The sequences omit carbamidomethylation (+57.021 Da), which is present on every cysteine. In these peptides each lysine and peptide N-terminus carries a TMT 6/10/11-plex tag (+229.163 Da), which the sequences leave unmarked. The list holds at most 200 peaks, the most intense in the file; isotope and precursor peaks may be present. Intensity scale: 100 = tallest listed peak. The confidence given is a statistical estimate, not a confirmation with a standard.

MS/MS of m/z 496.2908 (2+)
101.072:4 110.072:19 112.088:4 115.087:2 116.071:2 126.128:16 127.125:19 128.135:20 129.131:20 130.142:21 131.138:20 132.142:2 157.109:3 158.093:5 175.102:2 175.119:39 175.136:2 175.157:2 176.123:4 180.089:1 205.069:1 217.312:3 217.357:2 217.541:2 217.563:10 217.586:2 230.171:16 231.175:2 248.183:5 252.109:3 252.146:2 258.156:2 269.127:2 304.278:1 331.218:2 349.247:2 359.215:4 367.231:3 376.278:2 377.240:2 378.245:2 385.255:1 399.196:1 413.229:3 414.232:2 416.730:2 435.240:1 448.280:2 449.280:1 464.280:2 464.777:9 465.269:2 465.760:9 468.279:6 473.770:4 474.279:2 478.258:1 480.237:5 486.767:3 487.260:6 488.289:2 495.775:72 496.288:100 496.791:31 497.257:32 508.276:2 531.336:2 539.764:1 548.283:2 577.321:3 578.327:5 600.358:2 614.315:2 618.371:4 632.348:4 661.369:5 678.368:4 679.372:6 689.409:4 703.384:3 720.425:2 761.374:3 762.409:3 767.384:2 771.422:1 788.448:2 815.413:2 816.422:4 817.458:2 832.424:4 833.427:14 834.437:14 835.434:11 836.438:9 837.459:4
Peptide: TLSSAQR (near certain)
Mods: only the fixed ones | Calculated monoisotopic mass: 990.5661 Da | Precursor error: +1.0 ppm | Matched intensity: 31% | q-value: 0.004 | Residues whose order the peaks leave open: none
Ion assignments: 175.119 is y1, 130.142 is reporter ion, 131.138 is reporter ion, 128.135 is reporter ion, 129.131 is reporter ion, 127.125 is reporter ion, 126.128 is reporter ion, 230.171 is cleaved tag, 661.369 is y6, 158.093 is y1-NH3, 689.409 is b5, 176.123 is y1 isotope, 112.088 is imm. R-NH3, 618.371 is b4, 101.072 is imm. Q, 157.109 is y1-H2O, 817.458 is b6, 231.175 is cleaved tag isotope, 531.336 is b3, 600.358 is b4-H2O, 331.218 is b1, 548.283 is y5, 132.142 is reporter ion isotope

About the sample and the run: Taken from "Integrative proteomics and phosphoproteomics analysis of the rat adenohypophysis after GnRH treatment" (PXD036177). The material is from Rattus norvegicus. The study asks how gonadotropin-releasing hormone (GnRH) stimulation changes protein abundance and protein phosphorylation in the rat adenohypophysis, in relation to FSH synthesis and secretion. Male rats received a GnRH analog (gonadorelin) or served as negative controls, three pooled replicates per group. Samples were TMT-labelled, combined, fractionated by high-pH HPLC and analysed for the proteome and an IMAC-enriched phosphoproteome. Sample details: material: adenohypophysis; multiplexed conditions: negative control and GnRH (gonadorelin) treated. The digesting enzyme was trypsin. The instrument was Q Exactive HF, and the fragmentation method was HCD.